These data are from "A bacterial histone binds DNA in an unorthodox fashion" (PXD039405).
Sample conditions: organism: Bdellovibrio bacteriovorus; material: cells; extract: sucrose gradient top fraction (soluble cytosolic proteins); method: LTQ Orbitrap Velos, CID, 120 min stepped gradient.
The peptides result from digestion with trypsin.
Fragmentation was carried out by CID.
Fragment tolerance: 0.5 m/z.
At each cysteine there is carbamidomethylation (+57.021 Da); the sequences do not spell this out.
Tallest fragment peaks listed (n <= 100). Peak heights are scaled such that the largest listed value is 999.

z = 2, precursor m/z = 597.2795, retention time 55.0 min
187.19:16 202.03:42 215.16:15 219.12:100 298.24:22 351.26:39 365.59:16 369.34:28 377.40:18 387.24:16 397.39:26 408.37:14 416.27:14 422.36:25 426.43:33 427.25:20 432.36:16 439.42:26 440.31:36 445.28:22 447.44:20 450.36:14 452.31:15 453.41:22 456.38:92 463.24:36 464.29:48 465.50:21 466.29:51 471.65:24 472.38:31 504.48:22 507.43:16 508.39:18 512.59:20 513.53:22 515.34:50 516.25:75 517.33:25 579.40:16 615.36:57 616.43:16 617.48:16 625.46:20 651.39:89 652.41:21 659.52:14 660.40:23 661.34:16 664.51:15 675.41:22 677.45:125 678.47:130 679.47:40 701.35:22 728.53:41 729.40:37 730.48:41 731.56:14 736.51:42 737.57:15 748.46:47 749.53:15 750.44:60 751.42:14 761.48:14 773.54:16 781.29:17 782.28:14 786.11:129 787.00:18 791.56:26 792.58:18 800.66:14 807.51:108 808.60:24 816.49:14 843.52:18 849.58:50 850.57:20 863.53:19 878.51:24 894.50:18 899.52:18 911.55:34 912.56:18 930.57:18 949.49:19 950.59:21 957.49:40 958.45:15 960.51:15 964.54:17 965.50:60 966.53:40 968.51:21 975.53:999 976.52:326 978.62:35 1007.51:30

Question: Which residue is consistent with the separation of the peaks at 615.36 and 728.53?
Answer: They sit 113.17 apart, and that matches leucine or isoleucine (L/I) (residue mass 113.08).

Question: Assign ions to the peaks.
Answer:
y3	351.26
y4	466.29
y6	678.47
y7	807.51
y8	878.51
y9	975.53
b2	219.12
b5	516.25
b6	615.36
b7	728.53
y6-H2O	660.40
y9-H2O	957.49
b3-H2O	298.24
b4-H2O	369.34
b5 M+1	517.33
b6 M+1	616.43
y6 M+1	679.47
y7 M+1	808.60
y9-H2O M+1	958.45
y9 M+1	976.52

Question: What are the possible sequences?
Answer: AM[+15.9949]PAEVLDGM[+15.9949]K, 0.99

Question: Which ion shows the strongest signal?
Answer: mz=975.53; ion=y9; description=the last 9 residues (PAEVLDGMK), charge 1+

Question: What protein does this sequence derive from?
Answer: 3-oxoacyl-ACP reductase (B9G79_16915, A0A1Z3NCE0, Bdellovibrio bacteriovorus), residues 197 to 207.

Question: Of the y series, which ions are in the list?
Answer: y3, y4, y6, y7, y8 and y9.